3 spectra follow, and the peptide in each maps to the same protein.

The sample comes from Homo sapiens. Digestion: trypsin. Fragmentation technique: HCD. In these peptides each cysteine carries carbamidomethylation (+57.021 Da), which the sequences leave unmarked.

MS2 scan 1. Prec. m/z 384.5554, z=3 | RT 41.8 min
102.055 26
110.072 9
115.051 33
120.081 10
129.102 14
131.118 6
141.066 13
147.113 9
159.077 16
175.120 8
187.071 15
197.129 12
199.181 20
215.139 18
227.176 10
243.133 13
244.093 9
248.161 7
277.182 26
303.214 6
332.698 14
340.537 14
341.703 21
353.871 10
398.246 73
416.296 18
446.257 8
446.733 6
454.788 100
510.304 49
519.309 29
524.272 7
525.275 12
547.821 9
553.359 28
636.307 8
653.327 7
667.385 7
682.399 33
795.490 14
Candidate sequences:
- GGELLEHIRK | confident
Ion assignments:
147.113: y1+ +K
303.214: y2+ +R
416.296: y3+ +I
553.359: y4+ +H
277.182: y4++
682.399: y5+ +E
341.703: y5++
795.490: y6+ +L
398.246: y6++
454.788: y7++ +L
519.309: y8++ +E
547.821: y9++ +G
115.051: b2+ +GG
244.093: b3+ +E
129.102: y1-H2O+
332.698: y5-H2O++
510.304: y8-H2O++
159.077: internal-GE-CO
187.071: internal-GE
199.181: internal-LL-CO
215.139: internal-EL-CO
227.176: internal-LL
243.133: internal-EL
102.055: imm(E)
110.072: imm(H)

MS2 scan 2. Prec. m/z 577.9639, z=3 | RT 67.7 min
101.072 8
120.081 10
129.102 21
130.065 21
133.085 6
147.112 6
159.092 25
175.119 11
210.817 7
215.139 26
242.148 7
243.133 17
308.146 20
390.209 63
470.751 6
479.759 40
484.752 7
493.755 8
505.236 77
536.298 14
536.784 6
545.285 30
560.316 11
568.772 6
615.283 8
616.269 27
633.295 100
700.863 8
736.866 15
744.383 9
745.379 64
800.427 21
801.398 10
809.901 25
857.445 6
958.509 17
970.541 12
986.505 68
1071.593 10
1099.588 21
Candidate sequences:
- LEGLRGSSWLQDGSAR | confident
Ion assignments:
175.119: y1+ +R
390.209: y4+ +GSA
505.236: y5+ +D
633.295: y6+ +Q
745.379: y14++
809.901: y15++ +E
243.133: b2+ +LE
800.427: b8+
986.505: b9+ +W
493.755: b9++
1099.588: b10+ +L
615.283: y6-H2O+
616.269: y6-NH3+
308.146: y6-H2O++
736.866: y14-NH3++
484.752: b9-H2O++
215.139: a2+
958.509: a9+
1071.593: a10+
242.148: internal-LQ
101.072: imm(Q)
159.092: imm(W)

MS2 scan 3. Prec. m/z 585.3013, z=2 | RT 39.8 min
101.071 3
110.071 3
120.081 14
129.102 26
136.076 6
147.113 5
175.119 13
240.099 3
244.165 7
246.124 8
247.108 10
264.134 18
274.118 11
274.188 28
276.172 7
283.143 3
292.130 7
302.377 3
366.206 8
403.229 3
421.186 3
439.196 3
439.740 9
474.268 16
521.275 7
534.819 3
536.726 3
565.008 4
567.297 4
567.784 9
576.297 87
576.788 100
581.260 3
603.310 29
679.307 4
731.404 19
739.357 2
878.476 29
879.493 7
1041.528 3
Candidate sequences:
- QYFKEAEVR | confident
Ion assignments:
175.119: y1+ +R
274.188: y2+ +V
403.229: y3+ +E
474.268: y4+ +A
603.310: y5+ +E
731.404: y6+ +K
366.206: y6++
878.476: y7+ +F
439.740: y7++
1041.528: y8+ +Y
521.275: y8++
292.130: b2+ +QY
439.196: b3+ +F
567.297: b4+ +K
274.118: b2-H2O+
421.186: b3-H2O+
679.307: b5-NH3+
101.071: a1+
264.134: a2+
576.297: precursor-H2O++
576.788: precursor-NH3++
276.172: internal-FK
120.081: imm(F)
136.076: imm(Y)

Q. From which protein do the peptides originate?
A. Ribosomal protein S6 kinase alpha-4 (RPS6KA4, O75676).

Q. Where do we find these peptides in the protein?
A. QYFKEAEVR (131-139), GGELLEHIRK (488-497), LEGLRGSSWLQDGSAR (665-680).

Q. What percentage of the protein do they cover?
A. The peptides include 35 of the 772 residues of the protein (5%).